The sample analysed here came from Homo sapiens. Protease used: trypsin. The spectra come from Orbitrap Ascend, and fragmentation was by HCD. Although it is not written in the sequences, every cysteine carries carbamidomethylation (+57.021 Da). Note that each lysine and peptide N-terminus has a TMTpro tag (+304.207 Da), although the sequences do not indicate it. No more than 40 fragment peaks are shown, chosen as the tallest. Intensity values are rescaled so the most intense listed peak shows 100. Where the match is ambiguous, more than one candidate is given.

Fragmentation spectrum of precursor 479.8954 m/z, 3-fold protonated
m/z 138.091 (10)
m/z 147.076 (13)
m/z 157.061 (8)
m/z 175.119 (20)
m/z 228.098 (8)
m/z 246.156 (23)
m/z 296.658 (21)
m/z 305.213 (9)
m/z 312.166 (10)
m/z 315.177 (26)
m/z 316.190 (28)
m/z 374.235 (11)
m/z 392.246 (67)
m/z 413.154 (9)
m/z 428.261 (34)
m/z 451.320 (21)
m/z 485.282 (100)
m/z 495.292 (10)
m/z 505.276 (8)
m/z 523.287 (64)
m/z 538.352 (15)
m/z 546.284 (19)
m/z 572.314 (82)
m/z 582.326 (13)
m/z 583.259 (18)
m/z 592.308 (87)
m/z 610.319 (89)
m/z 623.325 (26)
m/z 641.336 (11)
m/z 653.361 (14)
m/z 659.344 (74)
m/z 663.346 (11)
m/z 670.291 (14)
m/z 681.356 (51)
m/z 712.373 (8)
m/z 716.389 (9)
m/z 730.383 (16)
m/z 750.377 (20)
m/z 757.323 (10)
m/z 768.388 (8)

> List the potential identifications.
1) SMSASSGLS[Phospho]AR (confidence 99%)

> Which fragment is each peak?
y1 (175.119), y2 (246.156), whole tag (305.213), y3-H3PO4 (315.177), b1 (392.246), y3 (413.154), y4-H3PO4 (428.261), y5-H3PO4 (485.282), a2 (495.292), b2-H2O (505.276), b2 (523.287), y6-H3PO4 (572.314), a3 (582.326), y5 (583.259), b3-H2O (592.308), b3 (610.319), a4 (653.361), y7-H3PO4 (659.344), b4-H2O (663.346), y6 (670.291), b4 (681.356), y8-H3PO4 (730.383), b5-H2O (750.377), y7 (757.323), b5 (768.388)

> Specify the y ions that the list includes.
y1, y2, y3, y5, y6 and y7.

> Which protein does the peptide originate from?
Serine/threonine-protein kinase MRCK alpha (CDC42BPA, Q5VT25), residues 1627 to 1637.

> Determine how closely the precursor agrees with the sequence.
Theoretical m/z 479.8958; mass error -0.8 ppm.

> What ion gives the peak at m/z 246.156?
Peak at m/z 246.156, assigned y2: the last 2 residues (AR), charge 1+.